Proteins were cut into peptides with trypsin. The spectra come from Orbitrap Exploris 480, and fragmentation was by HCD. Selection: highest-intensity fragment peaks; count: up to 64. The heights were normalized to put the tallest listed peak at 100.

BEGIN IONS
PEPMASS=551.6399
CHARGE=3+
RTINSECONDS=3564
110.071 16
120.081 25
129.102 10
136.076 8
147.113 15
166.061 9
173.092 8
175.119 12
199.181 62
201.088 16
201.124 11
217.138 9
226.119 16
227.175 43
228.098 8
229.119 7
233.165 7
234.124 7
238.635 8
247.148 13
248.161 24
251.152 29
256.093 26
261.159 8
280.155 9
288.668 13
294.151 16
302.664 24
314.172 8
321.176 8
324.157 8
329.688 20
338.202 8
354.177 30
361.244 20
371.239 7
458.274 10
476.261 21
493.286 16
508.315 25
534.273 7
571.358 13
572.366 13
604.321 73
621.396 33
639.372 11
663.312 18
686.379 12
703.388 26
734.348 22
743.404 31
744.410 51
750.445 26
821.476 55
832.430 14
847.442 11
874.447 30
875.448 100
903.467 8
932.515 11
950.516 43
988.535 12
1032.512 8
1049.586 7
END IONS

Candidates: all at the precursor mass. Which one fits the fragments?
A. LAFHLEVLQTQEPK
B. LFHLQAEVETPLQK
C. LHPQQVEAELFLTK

C
Per candidate, the matched b and y ions number 1 for A, 4 for B and 18 for C.

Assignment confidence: 0.99
Ion assignments: {"110.07": "imm(H)", "120.08": "imm(F)", "129.10": "y1-H2O", "147.11": "y1", "173.09": "internal-EA-CO", "201.09": "internal-EA", "201.12": "internal-VE-CO", "226.12": "internal-PQ", "229.12": "internal-VE", "233.17": "internal-LF-CO", "238.64": "b4^2", "248.16": "y2", "251.15": "b2", "261.16": "internal-LF", "294.15": "b5-NH3^2", "302.66": "b5^2", "314.17": "internal-AEL", "354.18": "internal-PQQ", "361.24": "y3", "476.26": "b4", "508.32": "y4", "604.32": "b5", "621.40": "y5", "703.39": "b6", "750.45": "y6", "821.48": "y7", "832.43": "b7", "903.47": "b8", "932.52": "y8-H2O", "950.52": "y8", "1032.51": "b9", "1049.59": "y9"}
Another precursor seems to contribute: LLMGDLSPVR [z=2] - y1 175.12, b2 227.18, y3 371.24, y4 458.27, y5 571.36, y6 686.38, y7 743.40, y8 874.45